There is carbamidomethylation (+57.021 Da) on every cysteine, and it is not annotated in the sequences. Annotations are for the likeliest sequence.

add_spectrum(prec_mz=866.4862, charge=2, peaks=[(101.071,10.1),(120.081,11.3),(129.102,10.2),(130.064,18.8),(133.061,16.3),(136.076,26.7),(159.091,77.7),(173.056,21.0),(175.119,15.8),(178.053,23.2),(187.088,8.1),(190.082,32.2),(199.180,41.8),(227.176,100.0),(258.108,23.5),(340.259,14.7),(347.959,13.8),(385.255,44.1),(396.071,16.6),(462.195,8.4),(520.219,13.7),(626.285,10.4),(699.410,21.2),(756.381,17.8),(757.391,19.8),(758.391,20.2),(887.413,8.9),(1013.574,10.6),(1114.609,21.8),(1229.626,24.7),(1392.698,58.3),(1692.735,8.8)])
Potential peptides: unidentified
Precursor neutral mass: 1730.958 Da

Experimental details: The analysed material came from Homo sapiens. The protease used was trypsin. For these measurements the instrument was Orbitrap Fusion. Where isotope peaks gave a fragment's charge, it was converted to its singly charged m/z.